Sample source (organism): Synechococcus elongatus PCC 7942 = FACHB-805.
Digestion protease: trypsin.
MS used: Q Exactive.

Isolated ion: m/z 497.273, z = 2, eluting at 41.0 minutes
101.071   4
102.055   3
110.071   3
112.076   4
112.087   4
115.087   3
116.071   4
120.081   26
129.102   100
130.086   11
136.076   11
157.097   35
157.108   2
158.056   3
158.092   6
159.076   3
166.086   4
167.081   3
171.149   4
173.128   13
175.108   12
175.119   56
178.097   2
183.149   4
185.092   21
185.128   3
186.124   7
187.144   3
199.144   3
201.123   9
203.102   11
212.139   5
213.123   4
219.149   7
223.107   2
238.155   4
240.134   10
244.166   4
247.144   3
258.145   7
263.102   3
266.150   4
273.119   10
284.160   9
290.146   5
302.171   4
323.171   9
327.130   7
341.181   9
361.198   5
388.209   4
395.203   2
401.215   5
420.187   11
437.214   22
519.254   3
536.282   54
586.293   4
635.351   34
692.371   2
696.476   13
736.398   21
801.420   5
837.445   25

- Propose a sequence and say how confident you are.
  GVTTVVFDR
Estimated confidence: 99%

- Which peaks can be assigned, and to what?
  112.087 (immonium R-NH3), 120.081 (immonium F), 129.102 (a2), 157.097 (b2), 157.108 (y1-H2O), 158.092 (y1-NH3), 171.149 (VV-CO internal), 173.128 (VT-CO internal), 175.108 (TT-CO internal), 175.119 (y1), 185.092 (TT-H2O internal), 199.144 (VV internal), 201.123 (VT internal), 203.102 (TT internal), 219.149 (VF-CO internal), 240.134 (b3-H2O), 247.144 (VF internal), 258.145 (b3), 263.102 (FD internal), 273.119 (y2-NH3), 284.160 (VTT-H2O internal), 290.146 (y2), 302.171 (VTT internal), 341.181 (b4-H2O), 420.187 (y3-NH3), 437.214 (y3), 519.254 (y4-NH3), 536.282 (y4), 635.351 (y5), 736.398 (y6), 801.420 (b8-H2O), 837.445 (y7)

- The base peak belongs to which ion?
  For m/z 129.102, the assignment is a2: the first 2 residues (GV), charge 1+, minus CO.

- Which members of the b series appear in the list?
  b2 and b3.

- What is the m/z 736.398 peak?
  Ion: y6. m/z: 736.398. Corresponds to the last 6 residues (TVVFDR), charge 1+.

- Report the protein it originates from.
  Large ribosomal subunit protein uL18 (rplR, Q31L22), residues 89 to 97.